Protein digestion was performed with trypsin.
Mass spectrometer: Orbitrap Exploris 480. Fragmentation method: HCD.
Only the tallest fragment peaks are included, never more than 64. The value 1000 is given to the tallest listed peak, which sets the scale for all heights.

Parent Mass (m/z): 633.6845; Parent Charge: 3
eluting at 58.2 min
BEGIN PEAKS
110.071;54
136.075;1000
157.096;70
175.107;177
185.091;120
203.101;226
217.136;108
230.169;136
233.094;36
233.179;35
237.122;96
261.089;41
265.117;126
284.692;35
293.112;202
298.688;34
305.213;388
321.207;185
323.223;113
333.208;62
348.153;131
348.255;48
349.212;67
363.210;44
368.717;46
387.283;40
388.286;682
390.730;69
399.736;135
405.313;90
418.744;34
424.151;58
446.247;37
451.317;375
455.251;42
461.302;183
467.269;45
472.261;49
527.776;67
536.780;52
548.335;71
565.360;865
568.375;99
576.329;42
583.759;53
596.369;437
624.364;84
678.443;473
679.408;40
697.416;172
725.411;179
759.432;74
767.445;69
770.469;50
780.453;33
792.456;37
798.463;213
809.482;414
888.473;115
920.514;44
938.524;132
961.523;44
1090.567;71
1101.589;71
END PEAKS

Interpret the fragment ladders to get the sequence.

Converting the precursor at m/z 633.6845 (3+) to neutral mass gives 1898.032 Da.

y ladder, read from the C-terminal end, beginning with water plus a proton (19.018):
y1 451.317: +432.299 = K(+304.21)
y2 565.360: +114.043 = N
y3 678.443: +113.083 = L/I
y4 809.482: +131.039 = M
y5 938.524: +129.042 = E
y6 1101.589: +163.065 = Y
From: last y ion; to: whole peptide (MH+); difference: 797.45 = unidentified residues

From a start of one proton (1.007), the b ions read from the N-terminal end:
b2 203.101: +202.094 = a gap, perhaps A + M, or C + V, or T + T
b4 798.463: +595.362 = a gap, perhaps K(+304.21) + Y
b5 961.523: +163.060 = Y
b6 1090.567: +129.044 = E

Result: <202.094><595.362>YEMLNK[TMTpro], incomplete where a mass is shown. Read L as L or I.

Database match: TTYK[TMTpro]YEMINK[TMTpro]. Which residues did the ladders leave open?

TT accounts for the 202.094 gap (calc. 202.095).
YK[TMTpro] accounts for the 595.362 gap (calc. 595.365).
Total: 1898.047 Da calculated, 1898.032 Da from the precursor.

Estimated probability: 90%
Peaks accounted for: {"y1": 451.317, "y2": 565.360, "y3": 678.443, "y4": 809.482, "y5": 938.524, "y6": 1101.589, "y7(2+)": 767.445, "b2": 203.101, "b4": 798.463, "b4(2+)": 399.736, "b5": 961.523, "b6": 1090.567, "y2-NH3": 548.335, "y4-NH3": 792.456, "y5-H2O": 920.514, "b2-H2O": 185.091, "b3-H2O": 348.153, "b4-H2O": 780.453, "b4-H2O(2+)": 390.730, "b5-H2O(2+)": 472.261, "b6-H2O(2+)": 536.780, "a2": 175.107, "a4": 770.469, "int. EM-CO": 233.094, "int. TY-CO": 237.122, "int. EM": 261.089, "int. TY": 265.117, "int. YE": 293.112, "int. YEM": 424.151, "int. YK[TMTpro]-CO": 568.375, "int. YK[TMTpro]": 596.369, "int. TYK[TMTpro]-H2O": 679.408, "int. TYK[TMTpro]": 697.416, "int. K[TMTpro]YE": 725.411, "int. YK[TMTpro]Y": 759.432, "int. YK[TMTpro]YE": 888.473, "immonium Y": 136.075, "tag ion": 305.213}